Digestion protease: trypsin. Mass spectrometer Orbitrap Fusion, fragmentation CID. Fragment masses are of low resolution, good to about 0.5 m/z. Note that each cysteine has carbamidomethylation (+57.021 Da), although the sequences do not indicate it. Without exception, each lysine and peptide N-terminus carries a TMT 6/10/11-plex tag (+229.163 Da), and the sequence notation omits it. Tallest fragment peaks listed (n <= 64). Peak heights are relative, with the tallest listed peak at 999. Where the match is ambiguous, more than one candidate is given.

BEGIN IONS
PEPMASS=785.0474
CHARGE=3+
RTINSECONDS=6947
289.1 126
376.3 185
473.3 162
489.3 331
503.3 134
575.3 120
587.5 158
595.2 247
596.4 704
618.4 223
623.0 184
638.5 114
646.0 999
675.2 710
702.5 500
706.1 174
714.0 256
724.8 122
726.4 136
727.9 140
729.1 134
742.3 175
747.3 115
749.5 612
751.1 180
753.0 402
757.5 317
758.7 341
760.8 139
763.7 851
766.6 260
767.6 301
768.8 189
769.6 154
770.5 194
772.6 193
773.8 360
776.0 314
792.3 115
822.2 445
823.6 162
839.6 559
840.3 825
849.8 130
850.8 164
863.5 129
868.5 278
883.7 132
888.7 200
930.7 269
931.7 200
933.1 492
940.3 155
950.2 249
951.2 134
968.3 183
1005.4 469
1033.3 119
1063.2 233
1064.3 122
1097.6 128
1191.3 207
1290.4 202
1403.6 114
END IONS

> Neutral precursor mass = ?
A neutral mass of 2352.120 Da follows from (m/z − 1.00728) × 3.

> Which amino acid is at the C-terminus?
Arginine [R].

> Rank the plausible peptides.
{"QSSAESDAWVLQFGEAENR": 0.99}

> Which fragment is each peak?
289.1 is y2, 489.3 is y4, 575.3 is a4, 596.4 is b9(2+), 618.4 is y5, 646.0 is b10(2+), 675.2 is y6, 702.5 is b11(2+), 757.5 is b12-18(2+), 766.6 is b12(2+), 767.6 is y13(2+), 822.2 is y7, 840.3 is b13(2+), 868.5 is b14(2+), 933.1 is b15(2+), 950.2 is y8, 951.2 is y8 isotope, 968.3 is b16(2+), 1005.4 is b8, 1033.3 is b17(2+), 1191.3 is b9, 1290.4 is b10, 1403.6 is b11

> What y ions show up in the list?
y2, y4, y5, y6, y7, y8 and y13.

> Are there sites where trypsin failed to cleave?
Zero.